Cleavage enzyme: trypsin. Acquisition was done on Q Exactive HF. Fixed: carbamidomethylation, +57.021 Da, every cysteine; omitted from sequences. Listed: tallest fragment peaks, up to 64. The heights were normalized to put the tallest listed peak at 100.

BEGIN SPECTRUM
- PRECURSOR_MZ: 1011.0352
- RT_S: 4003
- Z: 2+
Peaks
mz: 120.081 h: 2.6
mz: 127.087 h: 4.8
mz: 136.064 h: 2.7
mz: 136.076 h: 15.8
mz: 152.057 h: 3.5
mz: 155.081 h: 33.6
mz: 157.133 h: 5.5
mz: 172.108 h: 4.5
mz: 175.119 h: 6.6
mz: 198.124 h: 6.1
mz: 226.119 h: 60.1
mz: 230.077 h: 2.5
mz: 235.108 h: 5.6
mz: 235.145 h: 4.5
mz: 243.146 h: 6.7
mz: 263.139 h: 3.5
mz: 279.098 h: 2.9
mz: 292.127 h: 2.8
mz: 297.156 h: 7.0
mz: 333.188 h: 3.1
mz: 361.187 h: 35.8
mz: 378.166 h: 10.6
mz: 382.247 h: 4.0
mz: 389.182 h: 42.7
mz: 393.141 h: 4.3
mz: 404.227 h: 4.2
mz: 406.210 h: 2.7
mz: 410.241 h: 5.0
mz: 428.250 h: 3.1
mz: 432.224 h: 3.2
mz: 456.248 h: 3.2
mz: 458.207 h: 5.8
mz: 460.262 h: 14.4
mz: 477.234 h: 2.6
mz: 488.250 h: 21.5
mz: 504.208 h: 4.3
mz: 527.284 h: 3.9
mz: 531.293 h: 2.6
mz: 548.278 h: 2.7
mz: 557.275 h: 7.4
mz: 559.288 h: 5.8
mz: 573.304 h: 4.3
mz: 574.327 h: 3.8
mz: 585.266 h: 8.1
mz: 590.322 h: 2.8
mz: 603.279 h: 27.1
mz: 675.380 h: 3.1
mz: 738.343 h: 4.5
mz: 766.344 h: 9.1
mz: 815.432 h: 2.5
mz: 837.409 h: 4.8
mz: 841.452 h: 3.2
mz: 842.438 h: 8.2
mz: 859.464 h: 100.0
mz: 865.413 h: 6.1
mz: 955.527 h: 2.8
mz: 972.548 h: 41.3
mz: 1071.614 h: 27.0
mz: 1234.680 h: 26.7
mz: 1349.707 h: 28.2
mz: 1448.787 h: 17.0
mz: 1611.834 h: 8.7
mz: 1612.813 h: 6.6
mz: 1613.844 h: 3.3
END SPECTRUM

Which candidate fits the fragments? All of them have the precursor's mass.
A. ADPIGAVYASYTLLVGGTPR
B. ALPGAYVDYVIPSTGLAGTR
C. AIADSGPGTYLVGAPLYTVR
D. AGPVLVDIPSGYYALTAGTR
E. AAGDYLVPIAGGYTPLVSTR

The answer is B, ALPGAYVDYVIPSTGLAGTR.

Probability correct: 0.99
Annotation:
| m/z | ion |
|---|---|
| 127.087 | int. PG-CO |
| 136.076 | imm. Y |
| 155.081 | int. PG |
| 157.133 | a2 |
| 175.119 | y1 |
| 226.119 | int. PGA |
| 235.108 | int. AY |
| 235.145 | int. YV-CO |
| 263.139 | int. YV |
| 279.098 | int. DY |
| 292.127 | int. GAY |
| 333.188 | y3 |
| 378.166 | int. YVD |
| 382.247 | a5 |
| 389.182 | int. PGAY |
| 404.227 | y4 |
| 410.241 | b5 |
| 456.248 | int. PSTGL |
| 477.234 | int. VDYV |
| 488.250 | int. PGAYV |
| 527.284 | int. PSTGLA |
| 573.304 | b6 |
| 574.327 | y6 |
| 603.279 | int. PGAYVD |
| 675.380 | y7 |
| 841.452 | y9-H2O |
| 842.438 | y9-NH3 |
| 859.464 | y9 |
| 955.527 | y10-NH3 |
| 972.548 | y10 |
| 1071.614 | y11 |
| 1234.680 | y12 |
| 1349.707 | y13 |
| 1448.787 | y14 |
| 1611.834 | y15 |